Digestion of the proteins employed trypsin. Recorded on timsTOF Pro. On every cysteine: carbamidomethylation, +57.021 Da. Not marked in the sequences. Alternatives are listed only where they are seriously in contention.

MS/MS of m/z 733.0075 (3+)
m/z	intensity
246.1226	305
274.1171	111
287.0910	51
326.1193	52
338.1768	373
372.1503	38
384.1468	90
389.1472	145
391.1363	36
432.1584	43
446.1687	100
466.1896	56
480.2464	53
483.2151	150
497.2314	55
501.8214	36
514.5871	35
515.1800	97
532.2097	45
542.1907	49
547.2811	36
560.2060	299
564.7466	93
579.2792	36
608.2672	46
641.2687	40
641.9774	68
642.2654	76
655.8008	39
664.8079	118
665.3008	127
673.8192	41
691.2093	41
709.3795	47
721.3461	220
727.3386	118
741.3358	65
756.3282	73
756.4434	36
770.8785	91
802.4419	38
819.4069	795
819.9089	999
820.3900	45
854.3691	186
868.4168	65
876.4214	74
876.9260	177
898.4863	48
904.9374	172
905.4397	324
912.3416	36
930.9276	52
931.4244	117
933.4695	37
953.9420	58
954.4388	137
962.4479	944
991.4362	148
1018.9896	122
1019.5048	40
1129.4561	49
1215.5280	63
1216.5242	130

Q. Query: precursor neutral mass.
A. M = (m/z − 1.00728) × 3 = 2196.001 Da.

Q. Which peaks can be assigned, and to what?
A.
819.9089 → y14++ iso1
962.4479 → y17++
819.4069 → y14++
338.1768 → y2
905.4397 → y16++ iso1
246.1226 → a2
560.2060 → b5
721.3461 → y12++
854.3691 → y7
904.9374 → y16++
991.4362 → y8
389.1472 → b3
1018.9896 → y18++
727.3386 → parent-NH3+++
664.8079 → y11++
274.1171 → b2
446.1687 → b4
564.7466 → y9++
770.8785 → y13++
384.1468 → internal DGNP
876.4214 → y15++
756.3282 → b7
1215.5280 → y10
953.9420 → y17-NH3++
542.1907 → b5-H2O
608.2672 → y10++
532.2097 → a5
641.2687 → y5
655.8008 → y11-H2O++

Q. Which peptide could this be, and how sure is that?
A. CIDGNPVLLSHHNVMGDYR - very strong

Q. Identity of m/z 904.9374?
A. What appears at m/z 904.9374 is y16++, namely the last 16 residues (GNPVLLSHHNVMGDYR), charge 2+.

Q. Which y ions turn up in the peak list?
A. y2, y5, y7, y8, y9, y10, y11, y12, y13, y14, y15, y16, y17 and y18.